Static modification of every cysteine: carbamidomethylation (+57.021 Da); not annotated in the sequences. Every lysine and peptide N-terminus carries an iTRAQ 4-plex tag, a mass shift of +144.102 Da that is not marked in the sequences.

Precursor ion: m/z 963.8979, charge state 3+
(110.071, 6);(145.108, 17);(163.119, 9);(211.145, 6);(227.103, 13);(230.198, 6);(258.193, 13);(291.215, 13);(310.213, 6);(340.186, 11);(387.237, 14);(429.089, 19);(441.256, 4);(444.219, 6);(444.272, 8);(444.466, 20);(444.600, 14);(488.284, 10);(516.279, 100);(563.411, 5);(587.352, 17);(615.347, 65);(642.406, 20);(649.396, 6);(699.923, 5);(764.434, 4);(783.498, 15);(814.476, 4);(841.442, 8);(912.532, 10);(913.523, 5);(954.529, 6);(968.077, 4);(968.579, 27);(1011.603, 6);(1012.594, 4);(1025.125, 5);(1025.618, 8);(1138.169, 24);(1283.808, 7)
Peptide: IEEVPELPLVVEDKVEGYKK [firm, 99%]
Molecular formula: C122[13C]12H221N27[15N]4O38; Calculated mass: 2888.6598 Da; Bond coverage: 14 of 19; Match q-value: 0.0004; From protein: Large ribosomal subunit protein uL4 (RPL4, P36578); Organism: Homo sapiens; Measured neutral mass: 2888.672 Da
Ions assigned: tag ion 145.108 | int(LP) 211.145 | int(PE) 227.103 | a1 230.198 | b1 258.193 | y1 291.215 | int(PLV) 310.213 | int(PEL) 340.186 | b2 387.237 | a3 488.284 | b3 516.279 | y2 563.411 | a4 587.352 | b4 615.347 | y7^2 642.406 | int(PELPLV) 649.396 | y8^2 699.923 | y9^2 764.434 | y4 783.498 | b6 841.442 | y5 912.532 | b7 954.529 | y13^2 968.579 | y6 1011.603 | y14^2 1025.125 | y14^2 isotope 1025.618 | y16^2 1138.169 | y7 1283.808

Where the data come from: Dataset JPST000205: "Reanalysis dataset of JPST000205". Source organism: Homo sapiens. Recorded for this sample: strain: HCT116; material: cells; health: colorectal cancer; itraq mix: metastatic clone (116, 117) vs non-metastatic parent clone (114, 115). The peptides result from digestion with trypsin. The instrument in this experiment was LTQ Orbitrap Velos.